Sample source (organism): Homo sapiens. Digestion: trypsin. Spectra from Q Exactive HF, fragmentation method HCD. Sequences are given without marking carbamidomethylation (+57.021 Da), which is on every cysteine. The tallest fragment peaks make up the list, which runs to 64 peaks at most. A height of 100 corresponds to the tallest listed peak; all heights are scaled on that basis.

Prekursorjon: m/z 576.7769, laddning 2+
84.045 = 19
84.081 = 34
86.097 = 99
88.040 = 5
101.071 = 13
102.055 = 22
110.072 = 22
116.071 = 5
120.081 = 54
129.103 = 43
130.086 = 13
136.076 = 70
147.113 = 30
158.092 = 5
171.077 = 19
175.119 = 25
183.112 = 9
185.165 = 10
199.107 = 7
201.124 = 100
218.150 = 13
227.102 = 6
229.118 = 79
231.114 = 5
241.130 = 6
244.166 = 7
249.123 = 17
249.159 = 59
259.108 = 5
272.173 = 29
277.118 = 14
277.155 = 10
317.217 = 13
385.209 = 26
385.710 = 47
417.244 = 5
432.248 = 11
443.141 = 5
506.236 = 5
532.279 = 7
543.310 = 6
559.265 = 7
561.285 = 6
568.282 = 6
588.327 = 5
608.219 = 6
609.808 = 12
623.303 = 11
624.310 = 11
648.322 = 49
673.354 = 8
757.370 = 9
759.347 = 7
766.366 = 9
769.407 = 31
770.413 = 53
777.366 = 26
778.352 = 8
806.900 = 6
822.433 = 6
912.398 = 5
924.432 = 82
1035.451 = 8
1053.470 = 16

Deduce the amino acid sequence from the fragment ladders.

The precursor appears at m/z 576.7769 with charge 2+; its neutral mass is 1151.539 Da.

y ions in order from the C-terminus, measured from water plus a proton (19.018):
y1 147.113: +128.095 = K
y2 218.150: +71.037 = A
y3 317.217: +99.067 = V
y4 432.248: +115.031 = D
y5 561.285: +129.037 = E
y6 648.322: +87.037 = S
y7 777.366: +129.044 = E
y8 924.432: +147.066 = F
y9 1053.470: +129.038 = E
How far from the last y ion to MH+? 99.08 = V

For the matched peptide, VEFESEDVAK, the calculated mass is 1151.535 Da.

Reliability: almost certain, 99%
Labelled peaks:
mz,ion
84.045,immonium E-H2O
84.081,immonium K-NH3
88.040,immonium D
102.055,immonium E
120.081,immonium F
129.103,y1-H2O
130.086,y1-NH3
147.113,y1
201.124,a2
218.150,y2
229.118,b2
317.217,y3
432.248,y4
561.285,y5
648.322,y6
759.347,y7-H2O
777.366,y7
924.432,y8
1035.451,y9-H2O
1053.470,y9